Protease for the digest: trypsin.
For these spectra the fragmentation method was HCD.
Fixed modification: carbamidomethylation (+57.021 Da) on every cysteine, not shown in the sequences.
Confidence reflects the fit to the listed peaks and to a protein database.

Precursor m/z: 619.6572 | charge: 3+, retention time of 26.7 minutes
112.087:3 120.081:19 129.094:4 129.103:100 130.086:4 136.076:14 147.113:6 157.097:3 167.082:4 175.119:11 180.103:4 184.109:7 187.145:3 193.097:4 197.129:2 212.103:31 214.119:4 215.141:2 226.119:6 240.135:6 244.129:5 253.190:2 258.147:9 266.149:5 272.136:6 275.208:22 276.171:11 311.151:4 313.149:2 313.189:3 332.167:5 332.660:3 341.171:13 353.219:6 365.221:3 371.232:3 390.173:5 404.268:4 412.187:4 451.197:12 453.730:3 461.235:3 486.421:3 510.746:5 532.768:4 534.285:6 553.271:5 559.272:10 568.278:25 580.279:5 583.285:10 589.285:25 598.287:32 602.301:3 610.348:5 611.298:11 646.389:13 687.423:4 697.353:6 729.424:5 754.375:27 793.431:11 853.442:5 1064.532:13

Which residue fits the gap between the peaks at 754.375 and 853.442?
Subtraction gives 99.067, which matches the residue mass of valine (V) (99.068).

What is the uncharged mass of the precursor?
1855.950 Da, found by subtracting 1.00728 from the m/z and multiplying the difference by 3.

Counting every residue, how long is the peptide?
17 residues.

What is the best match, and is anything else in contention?
FKGVTLM[+15.9949]PNVGYGSDKK - 99%

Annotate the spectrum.
imm F = 120.081, y1-H2O = 129.103, y1-NH3 = 130.086, imm Y = 136.076, y1 = 147.113, GVT-H2O internal = 240.135, GVT internal = 258.147, y2 = 275.208, b2 = 276.171, GVTL internal = 371.232, y10++ = 532.768, y5 = 534.285, b6 = 646.389, y6 = 697.353, y7 = 754.375, b7 = 793.431, y8 = 853.442, y10 = 1064.532